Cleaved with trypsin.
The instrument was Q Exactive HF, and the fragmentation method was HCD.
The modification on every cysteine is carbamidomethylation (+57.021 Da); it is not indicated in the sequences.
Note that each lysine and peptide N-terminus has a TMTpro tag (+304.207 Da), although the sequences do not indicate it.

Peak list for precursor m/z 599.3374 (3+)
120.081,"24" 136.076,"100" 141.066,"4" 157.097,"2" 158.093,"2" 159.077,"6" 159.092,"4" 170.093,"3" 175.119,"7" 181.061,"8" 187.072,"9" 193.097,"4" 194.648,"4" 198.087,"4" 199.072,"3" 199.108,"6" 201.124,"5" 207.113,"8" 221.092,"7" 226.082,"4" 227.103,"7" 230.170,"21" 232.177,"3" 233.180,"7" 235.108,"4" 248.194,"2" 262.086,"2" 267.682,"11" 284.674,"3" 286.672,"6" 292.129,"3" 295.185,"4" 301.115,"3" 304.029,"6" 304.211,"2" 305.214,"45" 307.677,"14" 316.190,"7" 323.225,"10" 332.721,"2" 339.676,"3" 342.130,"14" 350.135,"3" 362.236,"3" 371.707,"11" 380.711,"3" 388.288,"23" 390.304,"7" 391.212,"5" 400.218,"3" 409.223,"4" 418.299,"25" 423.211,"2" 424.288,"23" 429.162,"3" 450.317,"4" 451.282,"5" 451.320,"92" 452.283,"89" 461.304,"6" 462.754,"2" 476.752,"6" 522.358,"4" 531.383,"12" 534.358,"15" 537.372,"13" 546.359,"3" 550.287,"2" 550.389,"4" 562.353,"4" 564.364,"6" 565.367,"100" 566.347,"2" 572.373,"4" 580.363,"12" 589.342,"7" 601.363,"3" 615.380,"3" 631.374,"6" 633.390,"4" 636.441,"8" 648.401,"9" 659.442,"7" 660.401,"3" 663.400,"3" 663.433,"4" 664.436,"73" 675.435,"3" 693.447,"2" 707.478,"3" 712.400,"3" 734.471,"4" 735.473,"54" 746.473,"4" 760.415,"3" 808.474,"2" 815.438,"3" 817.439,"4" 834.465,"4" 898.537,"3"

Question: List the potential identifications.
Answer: FIVAYGENM(+15.99)K (95%)

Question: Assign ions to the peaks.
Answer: y1 at 451.320, y3 at 712.400, b1 at 452.283, b2 at 565.367, b3 at 664.436, b4 at 735.473, b5 at 898.537, y2-CH4SO at 534.358, y3-CH4SO at 648.401, y5-CH4SO at 834.465, a1 at 424.288, a2 at 537.372, a3 at 636.441, a4 at 707.478, int. GE-CO at 159.077, int. GE at 187.072, int. YG-CO at 193.097, int. AY-CO at 207.113, int. YG at 221.092, int. AY at 235.108, int. NM(+15.99) at 262.086, int. AYG at 292.129, int. GEN at 301.115, int. YGE at 350.135, Imm-F at 120.081, Imm-Y at 136.076, intact tag at 305.214